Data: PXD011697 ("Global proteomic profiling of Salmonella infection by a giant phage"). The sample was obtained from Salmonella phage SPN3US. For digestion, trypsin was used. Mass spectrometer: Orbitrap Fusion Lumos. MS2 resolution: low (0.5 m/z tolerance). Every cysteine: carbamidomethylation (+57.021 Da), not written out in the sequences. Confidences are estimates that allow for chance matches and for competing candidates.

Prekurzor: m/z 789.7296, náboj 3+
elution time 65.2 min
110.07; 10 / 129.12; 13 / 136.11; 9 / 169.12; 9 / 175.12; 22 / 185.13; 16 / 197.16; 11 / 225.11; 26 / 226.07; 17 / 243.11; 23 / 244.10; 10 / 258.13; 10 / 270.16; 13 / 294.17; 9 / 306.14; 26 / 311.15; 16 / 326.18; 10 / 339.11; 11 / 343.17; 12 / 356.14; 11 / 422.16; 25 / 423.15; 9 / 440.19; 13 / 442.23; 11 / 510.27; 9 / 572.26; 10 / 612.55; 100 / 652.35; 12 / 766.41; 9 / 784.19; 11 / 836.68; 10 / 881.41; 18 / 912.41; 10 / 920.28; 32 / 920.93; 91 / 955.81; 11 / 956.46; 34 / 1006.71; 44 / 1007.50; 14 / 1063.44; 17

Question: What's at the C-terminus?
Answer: R (arginine).

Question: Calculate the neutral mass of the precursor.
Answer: The expression (m/z − 1.00728) × 3 evaluates to 2366.167 Da.

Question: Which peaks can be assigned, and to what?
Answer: 175.12 (y1), 306.14 (y2), 572.26 (y4), 881.41 (y7), 612.55 (y9^2), 836.68 (y13^2), 920.93 (y15^2), 956.46 (y16^2), 1006.71 (y17^2), 1063.44 (y18^2), 243.11 (b2), 356.14 (b3), 766.41 (y6-H2O), 225.11 (b2-H2O), 339.11 (b3-NH3), 440.19 (b4-NH3), 510.27 (b5-H2O), 110.07 (imm(H))

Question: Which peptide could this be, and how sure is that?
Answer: QNLTAPATMTDWRPIVHEMR
Posterior probability: 0.99

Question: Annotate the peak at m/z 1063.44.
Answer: The ion y18^2 gives the peak at m/z 1063.44; it corresponds to the last 18 residues (LTAPATMTDWRPIVHEMR), charge 2+.

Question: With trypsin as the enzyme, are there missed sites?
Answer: Count: 0.

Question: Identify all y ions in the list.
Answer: y1, y2, y4, y7, y9, y13, y15, y16, y17 and y18.